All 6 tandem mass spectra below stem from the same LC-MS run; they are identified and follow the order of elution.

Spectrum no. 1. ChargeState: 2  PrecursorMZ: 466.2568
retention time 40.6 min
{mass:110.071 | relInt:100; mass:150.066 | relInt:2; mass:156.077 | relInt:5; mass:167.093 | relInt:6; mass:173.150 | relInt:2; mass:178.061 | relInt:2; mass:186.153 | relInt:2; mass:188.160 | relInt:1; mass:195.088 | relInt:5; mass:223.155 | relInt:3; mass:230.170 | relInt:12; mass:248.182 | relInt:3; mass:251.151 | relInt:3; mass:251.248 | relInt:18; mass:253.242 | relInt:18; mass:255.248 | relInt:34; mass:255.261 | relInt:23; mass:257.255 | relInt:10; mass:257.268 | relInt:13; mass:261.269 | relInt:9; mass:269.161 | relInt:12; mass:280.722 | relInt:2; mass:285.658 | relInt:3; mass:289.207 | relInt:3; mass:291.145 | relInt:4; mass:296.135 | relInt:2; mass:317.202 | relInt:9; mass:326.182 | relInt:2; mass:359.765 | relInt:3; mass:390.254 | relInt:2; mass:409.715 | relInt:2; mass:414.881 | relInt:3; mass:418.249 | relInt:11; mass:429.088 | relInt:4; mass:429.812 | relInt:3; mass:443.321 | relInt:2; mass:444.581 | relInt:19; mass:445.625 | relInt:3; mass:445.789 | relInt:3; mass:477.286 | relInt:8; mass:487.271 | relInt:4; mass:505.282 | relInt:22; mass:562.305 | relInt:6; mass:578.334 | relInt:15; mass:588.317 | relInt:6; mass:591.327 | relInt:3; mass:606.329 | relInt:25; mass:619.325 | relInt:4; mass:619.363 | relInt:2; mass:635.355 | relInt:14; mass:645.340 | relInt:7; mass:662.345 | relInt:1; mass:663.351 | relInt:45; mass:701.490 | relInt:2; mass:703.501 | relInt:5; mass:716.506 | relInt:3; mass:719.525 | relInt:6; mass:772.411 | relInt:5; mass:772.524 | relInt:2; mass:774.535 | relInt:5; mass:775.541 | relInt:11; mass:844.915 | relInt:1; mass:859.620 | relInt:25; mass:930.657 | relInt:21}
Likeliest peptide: [TMT6plex]-STSTGHL (prob. 0.90)
Theoretical neutral mass: 930.4973 Da | Precursor mass error: +1.8 ppm | Bonds covered: 5 of 6 | Specificity: one end was not made by the enzyme
Peak labels:
| m/z | ion |
|---|---|
| 269.161 | y2 |
| 326.182 | y3 |
| 317.202 | b1 |
| 418.249 | b2 |
| 505.282 | b3 |
| 606.329 | b4 |
| 663.351 | b5 |
| 251.151 | y2-H2O |
| 487.271 | b3-H2O |
| 588.317 | b4-H2O |
| 645.340 | b5-H2O |
| 289.207 | a1 |
| 390.254 | a2 |
| 477.286 | a3 |
| 578.334 | a4 |
| 635.355 | a5 |
| 167.093 | internal-GH-CO |
| 195.088 | internal-GH |
| 296.135 | internal-TGH |
| 110.071 | Imm-H |
| 230.170 | tag ion |

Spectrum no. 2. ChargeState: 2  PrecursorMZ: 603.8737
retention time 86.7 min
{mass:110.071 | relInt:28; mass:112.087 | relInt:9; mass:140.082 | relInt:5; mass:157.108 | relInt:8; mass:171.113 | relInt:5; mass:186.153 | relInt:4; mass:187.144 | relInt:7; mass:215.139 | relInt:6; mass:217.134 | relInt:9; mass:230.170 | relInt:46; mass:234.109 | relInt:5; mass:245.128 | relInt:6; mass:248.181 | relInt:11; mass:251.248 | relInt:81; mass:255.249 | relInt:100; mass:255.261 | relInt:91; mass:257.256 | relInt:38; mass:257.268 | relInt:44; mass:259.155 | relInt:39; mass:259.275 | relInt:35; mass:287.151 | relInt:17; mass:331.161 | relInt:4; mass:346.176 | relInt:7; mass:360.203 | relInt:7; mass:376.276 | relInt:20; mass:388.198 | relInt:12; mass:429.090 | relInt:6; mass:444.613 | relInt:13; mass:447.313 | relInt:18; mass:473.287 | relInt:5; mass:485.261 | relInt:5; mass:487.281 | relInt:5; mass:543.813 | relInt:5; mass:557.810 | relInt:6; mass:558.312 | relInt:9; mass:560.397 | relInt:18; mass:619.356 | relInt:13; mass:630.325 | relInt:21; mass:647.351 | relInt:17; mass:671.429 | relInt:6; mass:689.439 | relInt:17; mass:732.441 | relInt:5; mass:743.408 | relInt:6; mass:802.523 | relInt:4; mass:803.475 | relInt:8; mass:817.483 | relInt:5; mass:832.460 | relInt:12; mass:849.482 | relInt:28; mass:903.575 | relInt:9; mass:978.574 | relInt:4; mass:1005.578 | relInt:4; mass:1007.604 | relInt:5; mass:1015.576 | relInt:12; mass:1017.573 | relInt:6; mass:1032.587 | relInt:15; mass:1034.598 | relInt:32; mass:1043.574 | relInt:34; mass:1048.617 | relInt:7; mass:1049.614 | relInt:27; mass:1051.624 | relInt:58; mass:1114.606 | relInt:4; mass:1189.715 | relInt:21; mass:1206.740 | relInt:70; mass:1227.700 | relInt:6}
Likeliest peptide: RFTIELAK[TMT6plex] (prob. 0.90)
Theoretical neutral mass: 1205.7335 Da | Precursor mass error: -0.5 ppm | Bonds covered: 6 of 7
Peak labels:
| m/z | ion |
|---|---|
| 376.276 | y1 |
| 447.313 | y2 |
| 560.397 | y3 |
| 689.439 | y4 |
| 802.523 | y5 |
| 903.575 | y6 |
| 647.351 | b5 |
| 671.429 | y4-H2O |
| 287.151 | b2-NH3 |
| 388.198 | b3-NH3 |
| 630.325 | b5-NH3 |
| 743.408 | b6-NH3 |
| 619.356 | a5 |
| 1206.740 | prec |
| 112.087 | Imm-R-NH3 |
| 230.170 | tag ion |

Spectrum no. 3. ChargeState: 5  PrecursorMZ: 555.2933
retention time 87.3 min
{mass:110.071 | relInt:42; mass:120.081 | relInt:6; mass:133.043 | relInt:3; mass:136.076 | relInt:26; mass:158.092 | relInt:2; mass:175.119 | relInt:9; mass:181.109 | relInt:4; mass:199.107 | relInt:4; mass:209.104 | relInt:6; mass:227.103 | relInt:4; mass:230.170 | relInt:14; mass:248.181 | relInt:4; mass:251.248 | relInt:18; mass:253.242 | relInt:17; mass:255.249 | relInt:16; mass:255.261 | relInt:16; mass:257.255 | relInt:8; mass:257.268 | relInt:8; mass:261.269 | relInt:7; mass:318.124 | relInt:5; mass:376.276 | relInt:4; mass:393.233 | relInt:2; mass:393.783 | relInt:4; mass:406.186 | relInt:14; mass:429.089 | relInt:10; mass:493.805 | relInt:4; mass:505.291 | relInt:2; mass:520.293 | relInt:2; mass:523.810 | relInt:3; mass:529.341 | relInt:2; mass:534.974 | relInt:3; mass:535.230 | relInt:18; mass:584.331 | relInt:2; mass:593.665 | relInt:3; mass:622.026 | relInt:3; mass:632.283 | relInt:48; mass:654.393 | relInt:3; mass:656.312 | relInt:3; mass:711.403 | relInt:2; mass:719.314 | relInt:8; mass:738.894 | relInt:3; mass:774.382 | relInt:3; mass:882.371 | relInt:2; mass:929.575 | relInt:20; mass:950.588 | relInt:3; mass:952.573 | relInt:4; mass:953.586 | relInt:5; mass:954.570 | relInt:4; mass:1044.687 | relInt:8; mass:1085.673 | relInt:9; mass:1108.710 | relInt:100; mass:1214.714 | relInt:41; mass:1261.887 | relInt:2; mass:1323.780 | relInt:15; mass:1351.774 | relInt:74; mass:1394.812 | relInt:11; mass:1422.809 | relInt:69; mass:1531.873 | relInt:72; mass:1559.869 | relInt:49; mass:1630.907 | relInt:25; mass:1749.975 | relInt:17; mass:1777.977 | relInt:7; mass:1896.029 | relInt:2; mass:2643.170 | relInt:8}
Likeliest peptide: [TMT6plex]-LNK[TMT6plex]N[Deamidated]GVEHAHAFIYSPEAC[Carbamidomethyl]R (prob. 0.90); alternatively [TMT6plex]-LN[Deamidated]K[TMT6plex]NGVEHAHAFIYSPEAC[Carbamidomethyl]R (prob. 0.10)
Theoretical neutral mass: 2771.4219 Da | Precursor mass error: +3.0 ppm | Bonds covered: 15 of 19
Peak labels (first sequence):
| m/z | ion |
|---|---|
| 175.119 | y1 |
| 406.186 | y3 |
| 535.230 | y4 |
| 632.283 | y5 |
| 719.314 | y6 |
| 882.371 | y7 |
| 929.575 | b4 |
| 493.805 | b5++ |
| 1085.673 | b6 |
| 1214.714 | b7 |
| 1351.774 | b8 |
| 1422.809 | b9 |
| 1559.869 | b10 |
| 1630.907 | b11 |
| 1777.977 | b12 |
| 158.092 | y1-NH3 |
| 318.124 | y2-NH3 |
| 1323.780 | a8 |
| 1394.812 | a9 |
| 1531.873 | a10 |
| 1749.975 | a12 |
| 181.109 | internal-HA-CO |
| 199.107 | internal-PE-CO |
| 209.104 | internal-HA |
| 227.103 | internal-PE |
| 110.071 | Imm-H |
| 120.081 | Imm-F |
| 133.043 | Imm-C(cam) |
| 136.076 | Imm-Y |
| 230.170 | tag ion |

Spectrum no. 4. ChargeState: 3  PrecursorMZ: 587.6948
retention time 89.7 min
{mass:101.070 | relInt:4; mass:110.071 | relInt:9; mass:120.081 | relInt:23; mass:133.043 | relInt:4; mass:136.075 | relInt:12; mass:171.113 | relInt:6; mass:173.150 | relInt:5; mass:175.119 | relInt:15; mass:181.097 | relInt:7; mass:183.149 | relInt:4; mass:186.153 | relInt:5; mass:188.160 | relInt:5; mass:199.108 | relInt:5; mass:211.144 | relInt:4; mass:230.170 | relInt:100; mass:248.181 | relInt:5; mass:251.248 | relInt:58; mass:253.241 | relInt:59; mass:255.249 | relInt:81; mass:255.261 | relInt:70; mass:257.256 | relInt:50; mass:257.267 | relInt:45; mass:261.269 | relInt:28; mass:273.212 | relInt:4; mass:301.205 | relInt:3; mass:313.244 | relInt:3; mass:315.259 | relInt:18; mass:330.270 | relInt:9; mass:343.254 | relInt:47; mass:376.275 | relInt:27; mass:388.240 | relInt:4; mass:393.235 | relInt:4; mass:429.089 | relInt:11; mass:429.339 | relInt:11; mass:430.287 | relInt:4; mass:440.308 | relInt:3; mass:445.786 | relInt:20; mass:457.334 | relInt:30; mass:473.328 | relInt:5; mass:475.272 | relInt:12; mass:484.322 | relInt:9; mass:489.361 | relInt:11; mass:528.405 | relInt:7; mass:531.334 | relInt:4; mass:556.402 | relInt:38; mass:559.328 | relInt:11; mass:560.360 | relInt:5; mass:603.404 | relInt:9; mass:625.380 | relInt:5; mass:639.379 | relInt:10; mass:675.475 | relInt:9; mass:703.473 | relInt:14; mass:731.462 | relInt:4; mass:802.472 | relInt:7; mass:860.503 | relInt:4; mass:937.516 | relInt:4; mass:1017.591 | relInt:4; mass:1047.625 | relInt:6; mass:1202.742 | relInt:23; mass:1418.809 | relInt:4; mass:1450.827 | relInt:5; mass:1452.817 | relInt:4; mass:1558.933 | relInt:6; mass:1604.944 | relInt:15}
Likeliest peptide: K[TMT6plex]VVFPTEQNLK[TMT6plex] (prob. 0.95)
Theoretical neutral mass: 1760.0602 Da | Precursor mass error: +1.3 ppm | Bonds covered: 8 of 10
Peak labels:
| m/z | ion |
|---|---|
| 376.275 | y1 |
| 489.361 | y2 |
| 603.404 | y3 |
| 731.462 | y4 |
| 860.503 | y5 |
| 457.334 | b2 |
| 556.402 | b3 |
| 703.473 | b4 |
| 440.308 | b2-NH3 |
| 330.270 | a1 |
| 429.339 | a2 |
| 528.405 | a3 |
| 675.475 | a4 |
| 101.070 | Imm-Q |
| 120.081 | Imm-F |
| 230.170 | tag ion |

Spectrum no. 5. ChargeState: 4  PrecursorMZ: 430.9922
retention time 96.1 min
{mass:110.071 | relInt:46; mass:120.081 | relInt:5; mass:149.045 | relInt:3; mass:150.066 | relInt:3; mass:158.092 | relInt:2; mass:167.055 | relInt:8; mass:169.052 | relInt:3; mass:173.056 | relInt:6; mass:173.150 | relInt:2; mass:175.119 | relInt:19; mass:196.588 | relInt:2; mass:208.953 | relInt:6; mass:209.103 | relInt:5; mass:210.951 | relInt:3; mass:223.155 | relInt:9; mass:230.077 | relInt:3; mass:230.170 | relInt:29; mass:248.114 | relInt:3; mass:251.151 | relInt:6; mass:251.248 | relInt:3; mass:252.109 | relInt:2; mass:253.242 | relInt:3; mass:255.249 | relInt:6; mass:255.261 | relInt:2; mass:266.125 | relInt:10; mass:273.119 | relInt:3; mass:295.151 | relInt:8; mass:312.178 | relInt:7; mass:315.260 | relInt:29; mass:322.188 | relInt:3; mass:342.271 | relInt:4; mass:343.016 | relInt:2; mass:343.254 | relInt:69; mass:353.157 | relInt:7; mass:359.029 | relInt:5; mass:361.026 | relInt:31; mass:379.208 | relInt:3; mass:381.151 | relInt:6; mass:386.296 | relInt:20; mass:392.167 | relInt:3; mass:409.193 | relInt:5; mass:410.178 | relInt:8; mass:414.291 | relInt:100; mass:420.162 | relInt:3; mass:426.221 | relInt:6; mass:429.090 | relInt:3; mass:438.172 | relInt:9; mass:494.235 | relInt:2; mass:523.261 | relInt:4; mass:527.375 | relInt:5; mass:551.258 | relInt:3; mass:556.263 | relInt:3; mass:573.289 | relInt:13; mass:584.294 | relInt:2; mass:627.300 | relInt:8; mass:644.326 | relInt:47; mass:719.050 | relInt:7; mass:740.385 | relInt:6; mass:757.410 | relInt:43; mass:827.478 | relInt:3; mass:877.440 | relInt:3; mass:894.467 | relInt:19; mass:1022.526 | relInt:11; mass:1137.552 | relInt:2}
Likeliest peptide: [TMT6plex]-LALGN[Deamidated]GAHLAFNHR (prob. 0.98)
Theoretical neutral mass: 1719.9372 Da | Precursor mass error: +1.5 ppm | Bonds covered: 12 of 13
Peak labels:
| m/z | ion |
|---|---|
| 175.119 | y1 |
| 312.178 | y2 |
| 426.221 | y3 |
| 573.289 | y4 |
| 644.326 | y5 |
| 757.410 | y6 |
| 379.208 | y6++ |
| 894.467 | y7 |
| 1022.526 | y9 |
| 1137.552 | y10 |
| 343.254 | b1 |
| 414.291 | b2 |
| 527.375 | b3 |
| 827.478 | b7 |
| 158.092 | y1-NH3 |
| 295.151 | y2-NH3 |
| 409.193 | y3-NH3 |
| 556.263 | y4-NH3 |
| 627.300 | y5-NH3 |
| 740.385 | y6-NH3 |
| 877.440 | y7-NH3 |
| 315.260 | a1 |
| 386.296 | a2 |
| 173.056 | internal-GN[Deamidated] |
| 209.103 | internal-AH |
| 223.155 | internal-HL-CO |
| 230.077 | internal-GN[Deamidated]G |
| 251.151 | internal-HL |
| 252.109 | internal-NH |
| 266.125 | internal-GAH |
| 322.188 | internal-AHL |
| 381.151 | internal-N[Deamidated]GAH |
| 110.071 | Imm-H |
| 120.081 | Imm-F |
| 230.170 | tag ion |

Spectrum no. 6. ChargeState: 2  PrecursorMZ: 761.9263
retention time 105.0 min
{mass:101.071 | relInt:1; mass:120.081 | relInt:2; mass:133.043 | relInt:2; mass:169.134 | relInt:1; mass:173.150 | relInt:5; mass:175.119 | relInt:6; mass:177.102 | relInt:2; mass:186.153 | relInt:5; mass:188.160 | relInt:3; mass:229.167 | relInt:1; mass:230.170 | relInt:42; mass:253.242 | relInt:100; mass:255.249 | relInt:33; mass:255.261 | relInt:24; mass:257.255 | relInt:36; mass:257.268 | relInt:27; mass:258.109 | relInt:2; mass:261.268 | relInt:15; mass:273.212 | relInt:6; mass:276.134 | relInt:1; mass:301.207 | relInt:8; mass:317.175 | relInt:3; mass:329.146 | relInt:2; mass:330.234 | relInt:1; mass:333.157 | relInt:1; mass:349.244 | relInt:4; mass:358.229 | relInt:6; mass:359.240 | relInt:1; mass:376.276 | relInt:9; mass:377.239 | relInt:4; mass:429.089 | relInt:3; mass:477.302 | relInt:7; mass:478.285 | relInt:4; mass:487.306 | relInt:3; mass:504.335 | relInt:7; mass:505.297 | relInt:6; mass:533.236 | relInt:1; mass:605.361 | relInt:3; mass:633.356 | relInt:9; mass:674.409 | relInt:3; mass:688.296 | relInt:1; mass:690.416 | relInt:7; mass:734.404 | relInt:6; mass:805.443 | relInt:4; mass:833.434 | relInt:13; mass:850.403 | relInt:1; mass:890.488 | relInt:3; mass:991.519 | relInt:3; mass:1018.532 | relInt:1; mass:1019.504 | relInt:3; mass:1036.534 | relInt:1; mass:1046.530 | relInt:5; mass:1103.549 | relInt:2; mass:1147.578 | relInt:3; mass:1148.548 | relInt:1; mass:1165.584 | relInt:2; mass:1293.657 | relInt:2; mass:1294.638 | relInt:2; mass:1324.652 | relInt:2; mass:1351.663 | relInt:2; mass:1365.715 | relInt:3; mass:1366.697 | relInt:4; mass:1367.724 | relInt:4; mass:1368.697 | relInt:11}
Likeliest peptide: [TMT6plex]-AGFQEAWQK[TMT6plex] (prob. 0.99)
Theoretical neutral mass: 1521.8346 Da | Precursor mass error: +2.3 ppm | Bonds covered: 7 of 8 | Specificity: one end was not made by the enzyme
Peak labels:
| m/z | ion |
|---|---|
| 376.276 | y1 |
| 504.335 | y2 |
| 690.416 | y3 |
| 890.488 | y5 |
| 301.207 | b1 |
| 358.229 | b2 |
| 505.297 | b3 |
| 633.356 | b4 |
| 833.434 | b6 |
| 1147.578 | b8 |
| 487.306 | y2-NH3 |
| 273.212 | a1 |
| 330.234 | a2 |
| 477.302 | a3 |
| 605.361 | a4 |
| 805.443 | a6 |
| 101.071 | Imm-Q |
| 120.081 | Imm-F |
| 230.170 | tag ion |

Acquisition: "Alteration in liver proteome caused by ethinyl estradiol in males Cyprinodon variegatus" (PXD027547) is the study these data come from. The biological source of the sample is Cyprinodon variegatus. Sample conditions: run type: fraction series; material: liver; sex: male; TMT mix: 5 ethinyl estradiol 100 ng/L pools and 5 solvent control (DMSO) pools; time: 7 days exposure. enzyme=trypsin. Data acquired on LTQ Orbitrap Elite.